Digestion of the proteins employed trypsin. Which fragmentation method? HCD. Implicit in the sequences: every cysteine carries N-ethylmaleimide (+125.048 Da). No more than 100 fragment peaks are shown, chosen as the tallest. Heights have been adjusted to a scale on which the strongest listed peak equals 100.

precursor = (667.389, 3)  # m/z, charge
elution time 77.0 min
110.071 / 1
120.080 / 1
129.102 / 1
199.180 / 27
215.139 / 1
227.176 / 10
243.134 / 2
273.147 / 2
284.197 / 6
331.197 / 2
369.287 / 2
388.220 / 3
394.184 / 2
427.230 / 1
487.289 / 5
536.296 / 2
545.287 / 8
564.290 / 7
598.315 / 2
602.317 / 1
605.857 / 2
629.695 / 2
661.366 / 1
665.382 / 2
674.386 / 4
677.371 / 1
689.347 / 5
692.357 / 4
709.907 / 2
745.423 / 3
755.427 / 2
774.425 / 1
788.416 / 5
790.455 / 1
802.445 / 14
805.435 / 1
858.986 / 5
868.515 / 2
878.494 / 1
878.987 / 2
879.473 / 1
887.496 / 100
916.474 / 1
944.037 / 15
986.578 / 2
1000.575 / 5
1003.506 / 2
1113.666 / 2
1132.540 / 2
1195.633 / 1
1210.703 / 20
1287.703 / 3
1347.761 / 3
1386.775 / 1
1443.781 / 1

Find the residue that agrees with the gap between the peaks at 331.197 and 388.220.
It works out to 57.023, which fits glycine (G) (residue mass 57.021).

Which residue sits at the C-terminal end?
It is lysine (K).

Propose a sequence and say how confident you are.
LLGLNAAHPLIVVSDVGPSK
Chance of being right: 0.99

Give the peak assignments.
a2 199.180
y12 1210.703
y19^2+ 944.037
y16^2+ 802.445
b2 227.176
b3 284.197
y17^2+ 858.986
y8 788.416
y5 487.289
y7 689.347
p^2+ 1000.575
y13^2+ 674.386
y4 388.220
y15^2+ 745.423
y13 1347.761
y12^2+ 605.857
y3 331.197
y18-NH3^2+ 878.987
internal-NAAH 394.184
y13-H2O^2+ 665.382
y14^2+ 709.907
y19^3+ 629.695
b8 790.455
y6 602.317
y1-H2O 129.102
imm. H 110.071
y18-H2O^2+ 878.494